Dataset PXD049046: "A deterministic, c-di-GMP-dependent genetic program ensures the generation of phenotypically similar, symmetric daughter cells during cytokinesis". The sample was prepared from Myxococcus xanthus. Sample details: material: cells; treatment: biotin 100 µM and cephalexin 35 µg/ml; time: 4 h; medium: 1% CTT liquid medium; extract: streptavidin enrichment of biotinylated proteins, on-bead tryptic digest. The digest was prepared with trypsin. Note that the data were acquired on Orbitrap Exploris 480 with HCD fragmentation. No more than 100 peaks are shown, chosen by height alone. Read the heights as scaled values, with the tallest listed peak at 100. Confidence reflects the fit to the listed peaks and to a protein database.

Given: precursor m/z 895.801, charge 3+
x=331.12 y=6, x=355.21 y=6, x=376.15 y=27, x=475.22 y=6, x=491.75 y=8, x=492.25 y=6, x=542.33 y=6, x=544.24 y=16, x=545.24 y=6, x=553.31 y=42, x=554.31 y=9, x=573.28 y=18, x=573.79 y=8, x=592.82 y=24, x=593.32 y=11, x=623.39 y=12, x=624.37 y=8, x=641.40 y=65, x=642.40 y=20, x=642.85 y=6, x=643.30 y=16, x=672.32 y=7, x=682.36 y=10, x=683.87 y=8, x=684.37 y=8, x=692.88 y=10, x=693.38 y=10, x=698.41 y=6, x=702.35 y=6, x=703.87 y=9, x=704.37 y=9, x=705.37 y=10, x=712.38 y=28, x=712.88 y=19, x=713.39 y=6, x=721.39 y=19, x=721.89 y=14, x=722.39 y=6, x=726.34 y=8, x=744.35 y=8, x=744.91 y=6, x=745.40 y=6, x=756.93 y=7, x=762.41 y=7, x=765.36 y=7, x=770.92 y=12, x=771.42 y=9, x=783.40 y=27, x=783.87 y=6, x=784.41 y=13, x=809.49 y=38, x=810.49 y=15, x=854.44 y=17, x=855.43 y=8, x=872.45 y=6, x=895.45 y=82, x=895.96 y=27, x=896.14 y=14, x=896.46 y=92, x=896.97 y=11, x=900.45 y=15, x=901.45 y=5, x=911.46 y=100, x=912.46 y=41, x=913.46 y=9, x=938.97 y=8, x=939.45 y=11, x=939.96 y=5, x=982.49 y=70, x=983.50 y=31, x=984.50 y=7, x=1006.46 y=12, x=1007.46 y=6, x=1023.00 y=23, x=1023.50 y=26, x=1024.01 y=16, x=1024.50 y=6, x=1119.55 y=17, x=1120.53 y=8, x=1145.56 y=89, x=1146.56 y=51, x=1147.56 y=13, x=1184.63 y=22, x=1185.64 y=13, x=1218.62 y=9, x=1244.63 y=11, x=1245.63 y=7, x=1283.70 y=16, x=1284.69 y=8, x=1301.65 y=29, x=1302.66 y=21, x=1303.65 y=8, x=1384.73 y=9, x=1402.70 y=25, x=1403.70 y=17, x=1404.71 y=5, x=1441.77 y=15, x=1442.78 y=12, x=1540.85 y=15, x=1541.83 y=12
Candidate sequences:
#1 KVLNSVPAPYDVTGVYAGATEPTHAK - 99%
Mods: none; Elemental formula: C121H189N31O38; Calculated monoisotopic mass: 2684.3810 Da; Intensity explained: 72%; Bond coverage: 15 of 25; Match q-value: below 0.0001; Protein match: DUF2088 domain-containing protein (HNV28_14815, A0A7Y4HDI6); Location: 312-337; Observed mass: 2684.381 Da
Peak labels: 355.21 = y3, 376.15 = internal-PYD, 475.22 = internal-PYDV, 491.75 = y10++, 492.25 = y10++ 13C, 542.33 = b5, 544.24 = internal-PAPYD, 545.24 = internal-PAPYD 13C, 553.31 = y5, 554.31 = y5 13C, 573.28 = y11++, 592.82 = b11++, 593.32 = b11++ 13C, 623.39 = b6-H2O, 624.37 = b6-NH3, 641.40 = b6, 642.40 = b6 13C, 682.36 = y6, 683.87 = b13-H2O++, 684.37 = b13-H2O++ 13C, 692.88 = b13++, 693.38 = b13++ 13C, 712.38 = b14-H2O++, 712.88 = b14-H2O++ 13C, 713.39 = b14-H2O++ 13C2, 721.39 = b14++, 721.89 = b14++ 13C, 722.39 = b14++ 13C2, 762.41 = b15-NH3++, 770.92 = b15++, 771.42 = b15++ 13C, 783.40 = y7, 809.49 = b8, 810.49 = b8 13C, 854.44 = y8, 911.46 = y9, 912.46 = y9 13C, 913.46 = y9 13C2, 938.97 = y18++, 982.49 = y10, 983.50 = y10 13C, 984.50 = y10 13C2, 1023.00 = y20++, 1023.50 = y20++ 13C, 1024.01 = y20++ 13C2, 1024.50 = y20++ 13C3, 1145.56 = y11, 1146.56 = y11 13C, 1147.56 = y11 13C2, 1184.63 = b11, 1185.64 = b11 13C, 1244.63 = y12, 1245.63 = y12 13C, 1283.70 = b12, 1301.65 = y13, 1302.66 = y13 13C, 1303.65 = y13 13C2, 1402.70 = y14, 1403.70 = y14 13C, 1404.71 = y14 13C2, 1441.77 = b14, 1442.78 = b14 13C, 1540.85 = b15